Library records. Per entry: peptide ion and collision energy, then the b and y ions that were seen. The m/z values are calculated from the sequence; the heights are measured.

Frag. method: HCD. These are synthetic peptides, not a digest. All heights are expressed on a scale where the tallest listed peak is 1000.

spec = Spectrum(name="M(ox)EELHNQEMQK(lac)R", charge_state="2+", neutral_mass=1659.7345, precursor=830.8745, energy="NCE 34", mz=np.array([175.119,277.085,375.235,406.128,446.221,503.294,519.212,571.772,628.314,634.334,656.271,692.836,757.357,763.377,770.314,891.435,898.372,1005.478,1027.415,1142.537,1158.455,1255.621,1286.514,1384.664,1486.630,1513.706]), height=np.array([200,219,103,381,10,105,66,474,102,209,88,109,58,209,48,363,27,1000,44,652,21,197,29,103,11,29]), label=["y1","b2","y2","b3","y6(2+)","y3","b4","y8(2+)","y9(2+)","y4","b5","y10(2+)","y11(2+)","y5","b6","y6","b7","y7","b8","y8","b9","y9","b10","y10","b11","y11"])

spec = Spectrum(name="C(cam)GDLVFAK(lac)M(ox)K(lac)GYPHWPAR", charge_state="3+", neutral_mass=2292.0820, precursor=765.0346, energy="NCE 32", mz=np.array([175.119,246.156,333.677,343.209,382.204,463.735,492.246,529.288,592.304,665.822,763.400,765.880,874.932,924.467,981.009,983.485,1038.522,1183.601,1330.636,1530.752]), height=np.array([830,49,54,1000,141,14,110,192,54,124,555,398,151,42,22,158,17,59,55,14]), label=["y1","y2","y5(2+)","y3","y6(2+)","y7(2+)","y8(2+)","y4","y9(2+)","y10(2+)","y6","y11(2+)","y13(2+)","y14(2+)","y15(2+)","y8","y16(2+)","y9","y10","y11"])

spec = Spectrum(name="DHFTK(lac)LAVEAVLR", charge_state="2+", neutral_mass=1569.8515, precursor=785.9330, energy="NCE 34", mz=np.array([175.119,253.093,288.203,387.271,400.162,458.309,501.209,587.351,686.420,701.325,728.420,757.457,814.409,870.541,885.446,1070.657,1171.704,1318.773]), height=np.array([353,1000,56,34,376,131,104,109,118,72,42,369,86,383,52,294,625,633]), label=["y1","b2","y2","y3","b3","y4","b4","y5","y6","b5","y12(2+)","y7","b6","y8","b7","y9","y10","y11"])

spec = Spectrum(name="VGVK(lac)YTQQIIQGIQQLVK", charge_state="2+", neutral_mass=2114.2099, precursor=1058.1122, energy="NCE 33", mz=np.array([147.113,157.097,246.181,256.166,359.265,456.282,487.324,615.382,619.345,720.393,728.466,785.488,848.451,913.547,976.510,1026.631,1089.594,1139.715,1267.773,1395.832,1496.880,1659.943]), height=np.array([298,114,215,308,265,806,360,639,269,79,109,1000,168,621,128,933,92,416,300,167,312,172]), label=["y1","b2","y2","b3","y3","b4","y4","y5","b5","b6","y6","y7","b7","y8","b8","y9","b9","y10","y11","y12","y13","y14"])

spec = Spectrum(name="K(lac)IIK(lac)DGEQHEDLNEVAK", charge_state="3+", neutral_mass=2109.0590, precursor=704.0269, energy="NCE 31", mz=np.array([147.113,218.150,314.207,317.218,427.292,446.261,459.232,527.762,560.304,627.408,656.312,673.388,719.346,742.337,788.415,842.395,897.431,898.937,917.457,946.965,982.484,1054.516,1311.618,1483.666]), height=np.array([679,1000,958,137,229,151,92,222,77,22,31,75,84,479,123,590,175,275,94,32,11,23,54,43]), label=["y1","y2","b2","y3","b3","y4","y8(2+)","y9(2+)","y5","b4","y11(2+)","y6","b11(2+)","y13(2+)","y7","y14(2+)","b14(2+)","y15(2+)","y8","b15(2+)","b16(2+)","y9","y11","y13"])

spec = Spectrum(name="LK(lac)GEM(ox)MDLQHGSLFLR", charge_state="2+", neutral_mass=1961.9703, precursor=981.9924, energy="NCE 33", mz=np.array([175.119,288.203,314.207,371.229,435.271,500.271,535.809,548.355,635.388,692.409,732.360,825.392,829.468,893.374,925.450,957.526,1070.611,1185.637,1271.576,1316.678,1463.713,1649.777]), height=np.array([360,191,420,272,247,186,26,131,164,849,117,269,1000,50,249,505,669,547,43,275,121,237]), label=["y1","y2","b2","b3","y3","b4","y9(2+)","y4","y5","y6","y12(2+)","y14(2+)","y7","b7","y15(2+)","y8","y9","y10","b10","y11","y12","y14"])

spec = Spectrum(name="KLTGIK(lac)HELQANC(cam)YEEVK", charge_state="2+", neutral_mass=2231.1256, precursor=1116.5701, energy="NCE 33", mz=np.array([147.113,242.186,246.181,343.234,375.224,400.255,504.266,513.340,546.824,610.854,646.372,667.330,703.394,713.456,850.515,979.557,1092.641,1220.700,1291.737,1405.780]), height=np.array([750,246,945,296,578,170,612,640,124,207,156,527,378,717,844,1000,764,754,421,602]), label=["y1","b2","y2","b3","y3","b4","y4","b5","b9(2+)","b10(2+)","b11(2+)","y5","b12(2+)","b6","b7","b8","b9","b10","b11","b12"])

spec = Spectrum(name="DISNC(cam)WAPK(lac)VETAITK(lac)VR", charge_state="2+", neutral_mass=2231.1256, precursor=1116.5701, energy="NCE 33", mz=np.array([175.119,229.118,274.187,316.150,430.193,474.303,575.351,688.435,693.404,759.472,860.520,989.563,1088.631,1288.747,1385.800,1456.837,1642.916]), height=np.array([101,74,18,36,16,44,72,22,65,27,81,166,109,25,1000,252,74]), label=["y1","b2","y2","b3","b4","y3","y4","y5","y11(2+)","y6","y7","y8","y9","y10","y11","y12","y13"])

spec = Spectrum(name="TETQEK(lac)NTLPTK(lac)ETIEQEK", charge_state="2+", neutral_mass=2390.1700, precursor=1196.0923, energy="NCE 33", mz=np.array([147.113,231.098,404.214,533.257,559.272,589.246,646.341,747.388,789.362,876.431,1076.547,1274.647,1387.731,1488.779,1602.822]), height=np.array([50,98,72,175,62,103,154,142,55,50,53,1000,171,82,138]), label=["y1","b2","y3","y4","b9(2+)","b5","y5","y6","b6","y7","y8","y10","y11","y12","y13"])

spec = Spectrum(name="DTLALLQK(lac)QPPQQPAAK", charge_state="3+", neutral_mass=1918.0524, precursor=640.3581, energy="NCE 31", mz=np.array([145.097,147.113,217.082,218.150,289.187,330.166,370.208,386.240,401.203,418.735,514.287,582.822,627.371,642.357,646.852,739.410,755.430,836.462,964.521,1083.604,1164.637]), height=np.array([5,204,213,179,3,326,67,181,221,306,245,6,405,52,30,193,39,1000,68,21,87]), label=["y3(2+)","y1","b2","y2","y3","b3","y7(2+)","y4","b4","y8(2+)","b5","y10(2+)","b6","y6","y11(2+)","y7","b7","y8","y9","b9","y10"])